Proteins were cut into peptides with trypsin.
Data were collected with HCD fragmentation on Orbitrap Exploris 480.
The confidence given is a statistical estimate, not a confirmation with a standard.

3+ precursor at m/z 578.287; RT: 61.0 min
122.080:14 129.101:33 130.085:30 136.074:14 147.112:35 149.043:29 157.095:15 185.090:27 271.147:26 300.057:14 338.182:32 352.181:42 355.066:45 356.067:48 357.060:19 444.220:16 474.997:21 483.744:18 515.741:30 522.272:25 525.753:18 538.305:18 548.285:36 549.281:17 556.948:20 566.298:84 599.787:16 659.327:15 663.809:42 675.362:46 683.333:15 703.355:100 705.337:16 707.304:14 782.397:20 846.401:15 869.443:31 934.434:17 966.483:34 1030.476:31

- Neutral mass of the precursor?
  The expression (m/z − 1.00728) × 3 evaluates to 1731.839 Da.

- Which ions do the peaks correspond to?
  147.112 [y1], 683.333 [y5], 846.401 [y6], 1030.476 [y8], 515.741 [y8^2], 271.147 [b2], 566.298 [b5], 703.355 [b6], 352.181 [b6^2], 444.220 [b8^2], 525.753 [b9^2], 663.809 [b11^2], 129.101 [y1-H2O], 130.085 [y1-NH3], 966.483 [y8-CH4SO], 483.744 [y8-CH4SO^2], 548.285 [b5-H2O], 549.281 [b5-NH3], 782.397 [b7-H2O], 869.443 [b8-H2O], 538.305 [a5], 675.362 [a6], 556.948 [precursor-CH4SO^3], 157.095 [int. PS-CO], 185.090 [int. PS], 136.074 [imm. Y]

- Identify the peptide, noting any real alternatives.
  1) RNPPTHPSYFEM[Oxidation]IK: 99%

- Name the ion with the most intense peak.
  That peak, m/z 703.355, is b6: the first 6 residues (RNPPTH), charge 1+.

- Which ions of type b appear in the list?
  b2, b5, b6, b8, b9 and b11.

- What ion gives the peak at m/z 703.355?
  The peak at m/z 703.355 belongs to b6, i.e. the first 6 residues (RNPPTH), charge 1+.